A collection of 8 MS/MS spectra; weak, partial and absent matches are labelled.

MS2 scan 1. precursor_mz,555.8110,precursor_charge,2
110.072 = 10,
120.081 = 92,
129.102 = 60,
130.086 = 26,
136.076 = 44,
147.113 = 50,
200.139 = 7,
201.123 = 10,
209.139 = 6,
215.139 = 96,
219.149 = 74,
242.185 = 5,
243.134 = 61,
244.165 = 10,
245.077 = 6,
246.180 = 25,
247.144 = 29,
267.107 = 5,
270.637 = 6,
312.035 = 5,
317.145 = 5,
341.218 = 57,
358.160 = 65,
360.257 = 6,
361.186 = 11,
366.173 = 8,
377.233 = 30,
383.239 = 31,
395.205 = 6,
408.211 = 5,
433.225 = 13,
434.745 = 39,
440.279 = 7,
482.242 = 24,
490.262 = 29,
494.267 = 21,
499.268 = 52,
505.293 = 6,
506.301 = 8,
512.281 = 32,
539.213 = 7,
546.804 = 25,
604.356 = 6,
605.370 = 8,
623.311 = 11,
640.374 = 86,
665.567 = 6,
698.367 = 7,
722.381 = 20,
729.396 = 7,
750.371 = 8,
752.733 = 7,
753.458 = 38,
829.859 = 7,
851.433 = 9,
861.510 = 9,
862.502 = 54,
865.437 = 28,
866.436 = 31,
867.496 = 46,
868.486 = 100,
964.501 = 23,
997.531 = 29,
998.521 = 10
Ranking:
1. LEDIKEHVK - very strong
Cleavages seen: 8 of 8; Protein: 26S proteasome non-ATPase regulatory subunit 3 (PSMD3, O43242); Protein positions: 72-80
Fragment ions: y7 = 868.486 | a2 = 215.139 | y5 = 640.374 | b3 = 358.160 | b2 = 243.134 | y1-H2O = 129.102 | y8 2+ = 499.268 | y1 = 147.113 | y7 2+ = 434.745 | y6 = 753.458 | y4 = 512.281 | y3 = 383.239 | y6 2+ = 377.233 | y8 = 997.531 | y8-H2O 2+ = 490.262 | b7 = 865.437 | y1-NH3 = 130.086 | precursor-H2O 2+ = 546.804 | y2 = 246.180 | b8 = 964.501 | y4-H2O = 494.267 | b7 2+ = 433.225 | Imm-H = 110.072 | internal EHV = 366.173 | internal ED = 245.077 | internal KEH = 395.205 | internal IK = 242.185 | internal EH = 267.107

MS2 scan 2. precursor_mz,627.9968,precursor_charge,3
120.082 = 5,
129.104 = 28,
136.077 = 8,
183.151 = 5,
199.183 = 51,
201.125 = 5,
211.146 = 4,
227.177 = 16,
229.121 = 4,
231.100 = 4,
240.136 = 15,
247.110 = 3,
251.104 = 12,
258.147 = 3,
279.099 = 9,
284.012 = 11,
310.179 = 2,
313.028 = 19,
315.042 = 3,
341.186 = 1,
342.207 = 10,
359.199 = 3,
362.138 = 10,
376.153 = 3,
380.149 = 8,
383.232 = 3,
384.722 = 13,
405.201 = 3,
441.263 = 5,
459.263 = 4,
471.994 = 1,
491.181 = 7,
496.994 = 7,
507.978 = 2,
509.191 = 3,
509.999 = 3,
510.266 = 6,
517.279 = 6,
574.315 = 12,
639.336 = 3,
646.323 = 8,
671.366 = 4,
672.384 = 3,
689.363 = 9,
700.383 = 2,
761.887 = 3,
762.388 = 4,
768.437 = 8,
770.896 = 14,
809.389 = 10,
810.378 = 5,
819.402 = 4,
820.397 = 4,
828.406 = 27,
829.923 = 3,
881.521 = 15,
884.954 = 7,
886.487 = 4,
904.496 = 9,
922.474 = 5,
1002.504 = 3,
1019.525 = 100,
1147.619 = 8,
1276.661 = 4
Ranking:
1. LLDYTEKPLYENLRD - very strong
Cleavages seen: 11 of 14; Protein: Serine/threonine-protein kinase VRK1 (VRK1, Q99986); Protein positions: 308-322
Fragment ions: y8 = 1019.525 | a2 = 199.183 | y13 2+ = 828.406 | b2 = 227.177 | internal EK-H2O = 240.136 | y12 2+ = 770.896 | internal DY-CO = 251.104 | y9 2+ = 574.315 | internal DYT-H2O = 362.138 | y6 = 809.389 | b3 = 342.207 | y11 2+ = 689.363 | internal DY = 279.099 | y9 = 1147.619 | y5 = 646.323 | Imm-Y = 136.077 | internal DYT = 380.149 | y14 2+ = 884.954 | y4 = 517.279 | y8 2+ = 510.266 | internal PL-CO = 183.151 | y7 = 922.474 | internal LD-CO = 201.125 | y10 = 1276.661 | y12-NH3 2+ = 762.388 | internal LD = 229.121 | y13-H2O 2+ = 819.402 | internal TE = 231.100 | internal PL = 211.146 | y12-H2O 2+ = 761.887 | internal TEK = 359.199 | internal EK = 258.147 | y8-NH3 = 1002.504 | internal DYTE = 509.191 | y6 2+ = 405.201 | internal TEK-H2O = 341.186

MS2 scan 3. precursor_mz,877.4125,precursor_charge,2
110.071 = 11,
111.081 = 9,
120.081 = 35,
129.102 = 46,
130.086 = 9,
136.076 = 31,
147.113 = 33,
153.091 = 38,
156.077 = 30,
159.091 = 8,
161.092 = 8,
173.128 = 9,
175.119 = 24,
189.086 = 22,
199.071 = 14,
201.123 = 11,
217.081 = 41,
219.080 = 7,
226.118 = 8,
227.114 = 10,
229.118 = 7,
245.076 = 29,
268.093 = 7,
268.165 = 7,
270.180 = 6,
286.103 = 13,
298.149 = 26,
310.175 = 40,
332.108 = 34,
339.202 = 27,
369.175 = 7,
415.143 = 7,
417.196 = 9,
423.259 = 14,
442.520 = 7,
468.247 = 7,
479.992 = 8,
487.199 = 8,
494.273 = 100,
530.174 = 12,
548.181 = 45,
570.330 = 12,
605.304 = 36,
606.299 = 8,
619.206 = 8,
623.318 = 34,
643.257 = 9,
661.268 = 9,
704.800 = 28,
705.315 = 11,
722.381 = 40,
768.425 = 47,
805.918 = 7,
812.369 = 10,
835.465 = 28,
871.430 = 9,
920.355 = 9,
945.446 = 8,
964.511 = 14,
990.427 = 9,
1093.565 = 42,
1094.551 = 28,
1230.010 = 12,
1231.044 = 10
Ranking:
1. DTSEDIEELVEPVAAH - very strong
Cleavages seen: 11 of 15; Protein: 26S proteasome non-ATPase regulatory subunit 1 (PSMD1, Q99460); Protein positions: 916-931
Fragment ions: y5 = 494.273 | b5 = 548.181 | y10 = 1093.565 | b2 = 217.081 | y7 = 722.381 | y6-H2O = 605.304 | internal SED = 332.108 | y6 = 623.318 | y1 = 156.077 | internal ED = 245.076 | y8 = 835.465 | internal PVAA = 339.202 | y3 = 298.149 | a2 = 189.086 | b2-H2O = 199.071 | y9 = 964.511 | b3-H2O = 286.103 | b5-H2O = 530.174 | Imm-H = 110.071 | internal DI-CO = 201.123 | y2 = 227.114 | b6-H2O = 643.257 | b6 = 661.268 | b4-H2O = 415.143 | internal DI = 229.118 | internal PVA = 268.165

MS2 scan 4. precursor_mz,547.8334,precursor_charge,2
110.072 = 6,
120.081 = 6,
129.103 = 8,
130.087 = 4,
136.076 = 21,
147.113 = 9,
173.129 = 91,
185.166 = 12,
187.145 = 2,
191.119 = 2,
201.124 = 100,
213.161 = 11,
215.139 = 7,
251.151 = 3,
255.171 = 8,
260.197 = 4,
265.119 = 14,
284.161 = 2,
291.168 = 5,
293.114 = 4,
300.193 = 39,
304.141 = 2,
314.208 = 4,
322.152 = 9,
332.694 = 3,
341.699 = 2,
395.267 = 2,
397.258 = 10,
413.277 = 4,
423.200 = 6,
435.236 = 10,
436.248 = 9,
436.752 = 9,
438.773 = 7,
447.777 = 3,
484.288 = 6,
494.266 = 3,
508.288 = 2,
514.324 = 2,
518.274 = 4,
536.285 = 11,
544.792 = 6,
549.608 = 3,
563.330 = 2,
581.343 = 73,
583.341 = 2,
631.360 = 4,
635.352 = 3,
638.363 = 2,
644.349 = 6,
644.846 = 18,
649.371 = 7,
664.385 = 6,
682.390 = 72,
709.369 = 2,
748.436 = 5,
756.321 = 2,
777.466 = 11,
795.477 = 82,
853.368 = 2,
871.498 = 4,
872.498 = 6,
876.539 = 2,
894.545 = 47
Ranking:
1. SLVLTPSHIK - very strong
Cleavages seen: 8 of 9; Protein: Cyclin-dependent kinase 7 (CDK7, P50613); Protein positions: 106-115
Fragment ions: b2 = 201.124 | a2 = 173.129 | y7 = 795.477 | y5 = 581.343 | y6 = 682.390 | y8 = 894.545 | b3 = 300.193 | internal LV-CO = 185.166 | internal LV = 213.161 | y7-H2O = 777.466 | y3 = 397.258 | internal PSHI = 435.236 | internal PSH = 322.152 | y1 = 147.113 | y1-H2O = 129.103 | y8-H2O 2+ = 438.773 | internal LT = 215.139 | Imm-H = 110.072 | y4 = 484.288 | y6-H2O = 664.385 | internal TPSH = 423.200 | internal VLT = 314.208 | y1-NH3 = 130.087 | b4 = 413.277 | y2 = 260.197 | internal HI = 251.151 | y6-H2O 2+ = 332.694 | y8 2+ = 447.777 | y6 2+ = 341.699 | y8-H2O = 876.539 | b5 = 514.324 | internal PSH-H2O = 304.141 | y5-H2O = 563.330 | b4-H2O = 395.267 | internal LT-CO = 187.145

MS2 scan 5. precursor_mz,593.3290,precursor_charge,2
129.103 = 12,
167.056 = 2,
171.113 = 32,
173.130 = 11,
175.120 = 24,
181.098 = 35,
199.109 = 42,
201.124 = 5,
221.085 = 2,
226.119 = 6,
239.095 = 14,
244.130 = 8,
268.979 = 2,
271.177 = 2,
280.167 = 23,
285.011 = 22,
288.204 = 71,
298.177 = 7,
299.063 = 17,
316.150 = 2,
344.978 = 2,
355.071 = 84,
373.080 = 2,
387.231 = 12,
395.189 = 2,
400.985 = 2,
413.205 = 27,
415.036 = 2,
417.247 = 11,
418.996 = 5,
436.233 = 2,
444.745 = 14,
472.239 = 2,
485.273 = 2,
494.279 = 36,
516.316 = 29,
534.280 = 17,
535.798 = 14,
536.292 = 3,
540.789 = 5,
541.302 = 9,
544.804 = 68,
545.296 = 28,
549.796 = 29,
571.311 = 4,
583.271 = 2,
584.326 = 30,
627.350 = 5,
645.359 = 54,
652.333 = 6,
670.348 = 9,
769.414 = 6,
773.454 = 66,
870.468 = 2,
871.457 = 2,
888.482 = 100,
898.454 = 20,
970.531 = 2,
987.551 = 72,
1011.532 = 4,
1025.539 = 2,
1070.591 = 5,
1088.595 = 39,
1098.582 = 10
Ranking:
1. PTVDKEVEIR - very strong
Cleavages seen: 9 of 9; Protein: CDK-activating kinase assembly factor MAT1 (MNAT1, P51948); Protein positions: 66-75
Fragment ions: y7 = 888.482 | y8 = 987.551 | y2 = 288.204 | y9 2+ = 544.804 | y6 = 773.454 | y5 = 645.359 | b2 = 199.109 | y9 = 1088.595 | y8 2+ = 494.279 | b2-H2O = 181.098 | a2 = 171.113 | precursor-H2O 2+ = 584.326 | y4 = 516.316 | b4 = 413.205 | y1 = 175.120 | b3-H2O = 280.167 | b8 = 898.454 | y7 2+ = 444.745 | y9-H2O 2+ = 535.798 | y6 2+ = 387.231 | internal TV-CO = 173.130 | y3 = 417.247 | b5 = 541.302 | b6 = 670.348 | internal DK = 244.130 | b3 = 298.177 | b6-H2O = 652.333 | b7 = 769.414 | internal TV = 201.124 | y9-H2O = 1070.591 | y5-H2O = 627.350 | b9 = 1011.532 | y9-NH3 2+ = 536.292 | y7-H2O = 870.468 | internal TVD = 316.150 | y7-NH3 = 871.457 | y2-NH3 = 271.177 | y8-NH3 = 970.531 | internal VDKE = 472.239 | y8-H2O 2+ = 485.273 | y7-NH3 2+ = 436.233

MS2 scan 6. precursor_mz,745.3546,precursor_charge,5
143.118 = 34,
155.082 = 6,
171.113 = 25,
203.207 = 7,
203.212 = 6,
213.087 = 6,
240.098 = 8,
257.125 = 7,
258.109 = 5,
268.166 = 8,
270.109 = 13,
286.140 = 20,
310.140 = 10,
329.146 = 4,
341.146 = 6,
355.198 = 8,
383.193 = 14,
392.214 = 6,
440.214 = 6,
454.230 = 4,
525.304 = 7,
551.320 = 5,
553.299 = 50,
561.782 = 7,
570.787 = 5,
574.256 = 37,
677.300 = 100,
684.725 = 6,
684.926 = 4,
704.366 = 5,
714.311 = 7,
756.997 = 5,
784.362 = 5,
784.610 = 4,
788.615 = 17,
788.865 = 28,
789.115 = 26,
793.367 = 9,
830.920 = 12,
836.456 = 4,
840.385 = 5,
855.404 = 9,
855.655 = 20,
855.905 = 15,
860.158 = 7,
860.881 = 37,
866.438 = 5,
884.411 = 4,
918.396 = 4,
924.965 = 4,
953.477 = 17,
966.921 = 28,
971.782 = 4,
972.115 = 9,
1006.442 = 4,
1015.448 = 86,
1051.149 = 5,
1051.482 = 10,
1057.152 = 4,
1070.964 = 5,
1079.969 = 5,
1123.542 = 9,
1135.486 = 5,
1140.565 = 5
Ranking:
1. C[+57.0215]PSKAVDPGLPSVKQEPPDPEEDKEENKDDSASK - weak
Fragment ions: y18 3+ = 677.300 | y18 2+ = 1015.448 | y15 3+ = 574.256 | y15 2+ = 860.881 | y17 2+ = 966.921 | internal AVD = 286.140 | internal AVDP = 383.193 | internal DPG = 270.109 | internal PPD = 310.140 | b8 = 855.404 | internal PGL = 268.166 | internal GLPS = 355.198 | b11 2+ = 561.782 | y4 = 392.214 | y19 2+ = 1079.969 | internal PGLPSV = 551.320 | y19-H2O 2+ = 1070.964 | y20-NH3 2+ = 1135.486 | y16 2+ = 918.396 | y18-H2O 2+ = 1006.442

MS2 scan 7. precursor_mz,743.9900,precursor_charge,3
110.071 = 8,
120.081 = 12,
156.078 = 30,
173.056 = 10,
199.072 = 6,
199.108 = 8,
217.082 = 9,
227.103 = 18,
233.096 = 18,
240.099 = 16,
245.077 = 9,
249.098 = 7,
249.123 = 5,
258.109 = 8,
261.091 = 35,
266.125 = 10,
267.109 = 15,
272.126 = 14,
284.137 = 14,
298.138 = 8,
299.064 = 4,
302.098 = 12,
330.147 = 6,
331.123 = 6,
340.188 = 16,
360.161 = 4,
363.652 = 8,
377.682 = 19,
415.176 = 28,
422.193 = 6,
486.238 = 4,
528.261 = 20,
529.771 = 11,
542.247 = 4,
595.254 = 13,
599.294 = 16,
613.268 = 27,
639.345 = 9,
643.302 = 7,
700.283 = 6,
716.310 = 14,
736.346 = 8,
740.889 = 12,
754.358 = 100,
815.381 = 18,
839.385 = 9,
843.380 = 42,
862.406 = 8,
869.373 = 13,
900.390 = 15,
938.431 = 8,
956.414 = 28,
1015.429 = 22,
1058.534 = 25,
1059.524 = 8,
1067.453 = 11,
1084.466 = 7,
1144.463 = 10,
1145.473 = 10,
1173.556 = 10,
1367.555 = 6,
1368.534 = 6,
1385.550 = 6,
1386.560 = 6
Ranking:
1. MEVGPTMVGDEQSDPELMQH - very strong
Cleavages seen: 11 of 19; Protein: GTP cyclohydrolase 1 feedback regulatory protein (GCHFR, P30047); Protein positions: 12-31
Fragment ions: y6 = 754.358 | b2 = 261.091 | y1 = 156.078 | y3 = 415.176 | y8 = 956.414 | y4 = 528.261 | y6 2+ = 377.682 | a2 = 233.096 | internal PE = 227.103 | internal PEL = 340.188 | internal EQ-H2O = 240.099 | y2-NH3 = 267.109 | y2 = 284.137 | internal VGD = 272.126 | y7 = 869.373 | internal GDE = 302.098 | y9-NH3 = 1067.453 | y2-H2O = 266.125 | internal GD = 173.056 | internal DE = 245.077 | internal DE-CO = 217.082 | Imm-H = 110.071 | internal EQ = 258.109 | internal PT = 199.108 | y6-H2O = 736.346 | y9 = 1084.466 | y12-H2O = 1367.555 | internal QSD = 331.123 | y12 M+1 = 1386.560 | y12 = 1385.550 | y12-NH3 = 1368.534 | internal PTM = 330.147 | b3 = 360.161 | internal PTMVG = 486.238

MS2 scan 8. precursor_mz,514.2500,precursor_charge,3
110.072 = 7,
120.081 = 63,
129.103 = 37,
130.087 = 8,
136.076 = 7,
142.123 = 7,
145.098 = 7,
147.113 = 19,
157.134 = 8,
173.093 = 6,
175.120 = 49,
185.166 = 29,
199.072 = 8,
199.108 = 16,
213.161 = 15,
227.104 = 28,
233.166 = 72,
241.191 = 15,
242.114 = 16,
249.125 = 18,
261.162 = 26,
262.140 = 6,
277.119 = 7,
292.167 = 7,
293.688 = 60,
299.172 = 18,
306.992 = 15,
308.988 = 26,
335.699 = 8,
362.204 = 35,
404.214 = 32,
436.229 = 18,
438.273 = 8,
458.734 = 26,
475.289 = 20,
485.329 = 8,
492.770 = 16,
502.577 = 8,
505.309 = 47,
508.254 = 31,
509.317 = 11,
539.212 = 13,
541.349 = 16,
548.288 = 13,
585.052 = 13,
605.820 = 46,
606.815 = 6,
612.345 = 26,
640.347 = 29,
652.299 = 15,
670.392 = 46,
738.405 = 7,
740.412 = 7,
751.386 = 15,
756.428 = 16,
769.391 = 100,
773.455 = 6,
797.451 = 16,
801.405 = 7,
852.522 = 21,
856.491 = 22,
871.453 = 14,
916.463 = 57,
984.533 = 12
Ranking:
1. QSDPELMQHLGASK - strong
Cleavages seen: 8 of 13; Protein: GTP cyclohydrolase 1 feedback regulatory protein (GCHFR, P30047); Protein positions: 23-36
Fragment ions: y11 2+ = 605.820 | y1-H2O = 129.103 | y4 = 362.204 | y11 3+ = 404.214 | precursor-H2O 3+ = 508.254 | y6 = 612.345 | y5 = 475.289 | y1 = 147.113 | y8 2+ = 436.229 | y9 2+ = 492.770 | b6-H2O = 652.299 | y8 = 871.453 | y10-H2O 2+ = 548.288 | b5-H2O = 539.212 | y9 = 984.533 | y1-NH3 = 130.087 | b2-NH3 = 199.072 | y7 = 740.412 | Imm-H = 110.072 | y4-NH3 2+ = 173.093

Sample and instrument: In terms of species, the sample is from Homo sapiens. How were the ions fragmented? By HCD.